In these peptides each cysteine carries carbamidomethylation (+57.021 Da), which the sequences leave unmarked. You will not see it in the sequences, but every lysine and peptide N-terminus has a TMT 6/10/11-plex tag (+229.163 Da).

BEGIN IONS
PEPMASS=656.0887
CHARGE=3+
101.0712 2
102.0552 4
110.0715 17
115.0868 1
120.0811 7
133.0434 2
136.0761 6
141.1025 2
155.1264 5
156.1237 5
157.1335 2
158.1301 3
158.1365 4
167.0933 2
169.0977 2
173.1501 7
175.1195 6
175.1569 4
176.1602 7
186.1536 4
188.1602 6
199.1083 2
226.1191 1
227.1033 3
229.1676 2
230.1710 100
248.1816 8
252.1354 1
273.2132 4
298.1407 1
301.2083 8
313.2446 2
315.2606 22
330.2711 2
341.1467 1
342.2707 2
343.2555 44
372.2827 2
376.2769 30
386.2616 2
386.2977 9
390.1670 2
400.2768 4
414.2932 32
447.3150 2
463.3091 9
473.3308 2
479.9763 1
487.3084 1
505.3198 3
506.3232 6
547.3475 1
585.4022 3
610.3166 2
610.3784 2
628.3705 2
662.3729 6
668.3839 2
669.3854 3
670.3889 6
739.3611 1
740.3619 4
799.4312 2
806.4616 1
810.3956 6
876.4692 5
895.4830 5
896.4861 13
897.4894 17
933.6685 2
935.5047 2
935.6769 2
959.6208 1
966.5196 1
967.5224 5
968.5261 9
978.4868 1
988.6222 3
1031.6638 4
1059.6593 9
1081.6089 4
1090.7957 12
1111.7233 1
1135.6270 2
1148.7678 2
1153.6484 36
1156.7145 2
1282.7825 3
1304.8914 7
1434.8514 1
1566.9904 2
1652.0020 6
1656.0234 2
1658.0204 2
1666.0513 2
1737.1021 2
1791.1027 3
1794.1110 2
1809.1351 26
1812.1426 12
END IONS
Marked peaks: 376.2769 y1 +K, 1090.7957 y3 +KK, 1304.8914 y5 +VD, 1566.9904 y7 +FD, 1666.0513 y8 +V, 301.2083 b1 +A, 400.2768 b2 +V, 547.3475 b3 +F, 662.3729 b4 +D, 876.4692 b6 +VD, 273.2132 a1, 372.2827 a2, 120.0811 F immonium, 230.1710 tag ion
Best candidate: AVFDVDKKK (good)
Calculated mass: 1965.2434 Da
Explained intensity: 29%
Backbone bonds with an ion: 6 of 8
Source protein: Succinyl-CoA:3-ketoacid coenzyme A transferase 1, mitochondrial (OXCT1, P55809)
Protein positions: 474-482
Species: Homo sapiens
Residues the ladder does not order: V5-D6

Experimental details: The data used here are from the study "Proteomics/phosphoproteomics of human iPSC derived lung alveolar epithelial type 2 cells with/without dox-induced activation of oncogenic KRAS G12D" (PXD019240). organism=Homo sapiens. The digestion used trypsin. Which instrument? Q Exactive HF-X. Fragment m/z values are singly charged equivalents where a charge could be assigned, and as recorded otherwise.